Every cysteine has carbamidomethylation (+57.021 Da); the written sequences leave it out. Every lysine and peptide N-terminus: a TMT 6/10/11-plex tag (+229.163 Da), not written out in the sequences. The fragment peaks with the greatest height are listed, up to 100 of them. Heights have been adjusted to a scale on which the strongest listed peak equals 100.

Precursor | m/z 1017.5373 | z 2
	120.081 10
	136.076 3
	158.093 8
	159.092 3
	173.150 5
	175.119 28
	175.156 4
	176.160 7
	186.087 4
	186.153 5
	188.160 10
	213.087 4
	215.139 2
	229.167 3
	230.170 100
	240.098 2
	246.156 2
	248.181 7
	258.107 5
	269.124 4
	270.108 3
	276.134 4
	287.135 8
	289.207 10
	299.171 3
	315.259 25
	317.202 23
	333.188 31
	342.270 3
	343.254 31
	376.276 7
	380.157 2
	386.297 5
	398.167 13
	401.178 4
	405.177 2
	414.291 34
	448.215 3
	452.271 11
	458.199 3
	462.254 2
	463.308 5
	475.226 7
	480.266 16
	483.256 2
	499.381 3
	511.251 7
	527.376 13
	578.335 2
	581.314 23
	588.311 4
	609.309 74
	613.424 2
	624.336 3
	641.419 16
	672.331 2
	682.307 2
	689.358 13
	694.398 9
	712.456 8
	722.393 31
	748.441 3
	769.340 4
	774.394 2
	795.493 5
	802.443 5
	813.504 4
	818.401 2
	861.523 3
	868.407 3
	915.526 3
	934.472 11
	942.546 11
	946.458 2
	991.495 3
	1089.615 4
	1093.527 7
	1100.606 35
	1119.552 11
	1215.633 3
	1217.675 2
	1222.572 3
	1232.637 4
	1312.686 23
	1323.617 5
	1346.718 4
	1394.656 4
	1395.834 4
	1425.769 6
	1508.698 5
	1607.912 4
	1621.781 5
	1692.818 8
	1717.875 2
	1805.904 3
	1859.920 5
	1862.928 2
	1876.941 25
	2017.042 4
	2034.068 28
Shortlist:
1. SYELPDGQLITIGNER [50%]
2. SYELPDGQIITIGNER [50%]
Measured neutral mass: 2033.060 Da
Peak annotations (first sequence): whole tag 230.170, b3 609.309, y10 1100.606, b4 722.393, parent 2034.068, y1 175.119, a3 581.314, y12 1312.686, b1 317.202, b2 480.266, y6 689.358, internal-PDGQ 398.167, a2 452.271, b8 1119.552, b6 934.472, a1 289.207, a4 694.398, y2-NH3 287.135, y1-NH3 158.093, internal-PDGQL 511.251, y4 475.226, y13 1425.769, y7 802.443, b9 1232.637, y5 588.311, y3-NH3 401.178, y8 915.526, internal-GQL 299.171, internal-PDG 270.108, y4-NH3 458.199, b7 991.495, immonium Y 136.076, internal-PDGQLI 624.336, y11 1215.633, y6-NH3 672.331, b2-H2O 462.254, y15 1717.875

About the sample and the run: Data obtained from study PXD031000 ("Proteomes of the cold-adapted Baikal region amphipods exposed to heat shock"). Conditions of this sample: organism: Eulimnogammarus cyaneus; material: whole body; mixed conditions: heat shock (24.6 °C, 24 h), control 6 °C before and after exposition, pooled reference. Protein cleavage by trypsin. Acquisition was done on Q Exactive. The peak lists were processed by MaxQuant, which moves fragments of known charge to their 1+ m/z.